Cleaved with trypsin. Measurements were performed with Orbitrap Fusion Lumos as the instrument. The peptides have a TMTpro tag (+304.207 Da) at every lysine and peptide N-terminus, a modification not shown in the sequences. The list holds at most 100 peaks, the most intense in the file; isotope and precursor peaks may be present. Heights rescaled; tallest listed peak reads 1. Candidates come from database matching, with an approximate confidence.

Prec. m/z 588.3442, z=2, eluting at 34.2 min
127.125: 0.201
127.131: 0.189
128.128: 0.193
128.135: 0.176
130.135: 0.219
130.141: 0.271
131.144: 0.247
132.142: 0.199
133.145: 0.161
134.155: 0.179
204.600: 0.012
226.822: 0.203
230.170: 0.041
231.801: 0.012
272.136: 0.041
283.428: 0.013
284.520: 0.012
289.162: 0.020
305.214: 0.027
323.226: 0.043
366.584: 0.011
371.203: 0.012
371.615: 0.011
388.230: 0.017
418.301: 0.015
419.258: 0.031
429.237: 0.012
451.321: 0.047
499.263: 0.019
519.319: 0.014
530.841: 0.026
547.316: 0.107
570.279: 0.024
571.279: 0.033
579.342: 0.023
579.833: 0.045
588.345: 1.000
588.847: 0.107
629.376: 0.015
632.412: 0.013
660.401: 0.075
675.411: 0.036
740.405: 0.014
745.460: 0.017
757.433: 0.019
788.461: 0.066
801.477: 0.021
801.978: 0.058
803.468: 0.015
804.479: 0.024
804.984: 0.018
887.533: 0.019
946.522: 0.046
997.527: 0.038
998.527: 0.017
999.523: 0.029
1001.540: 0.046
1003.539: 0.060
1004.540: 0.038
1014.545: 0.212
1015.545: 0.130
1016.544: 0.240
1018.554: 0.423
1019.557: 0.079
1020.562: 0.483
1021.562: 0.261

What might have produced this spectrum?
NQIQVNR
Confidence: 98%

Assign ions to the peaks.
127.125 [reporter ion], 127.131 [reporter ion], 128.128 [reporter ion], 128.135 [reporter ion], 130.135 [reporter ion], 130.141 [reporter ion], 131.144 [reporter ion], 132.142 [reporter ion], 133.145 [reporter ion], 134.155 [reporter ion], 272.136 [y(2)-NH3], 289.162 [y(2)], 305.214 [intact tag], 371.203 [y(3)-NH3], 388.230 [y(3)], 419.258 [b(1)], 499.263 [y(4)-NH3], 519.319 [a(2)], 547.316 [b(2)], 579.342 [precursor-H2O^2+], 579.833 [precursor-NH3^2+], 588.345 [precursor^2+], 588.847 [precursor^2+ isotope], 629.376 [y(5)], 632.412 [a(3)], 660.401 [b(3)], 740.405 [y(6)-NH3], 757.433 [y(6)], 788.461 [b(4)], 887.533 [b(5)]

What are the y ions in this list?
y2, y3, y5 and y6.

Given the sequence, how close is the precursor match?
The calculated m/z is 588.3444, so the error is -0.4 ppm.

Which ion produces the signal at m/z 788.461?
Peak m/z 788.461 -> b(4): the first 4 residues (NQIQ), charge 1+.

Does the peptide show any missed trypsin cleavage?
No.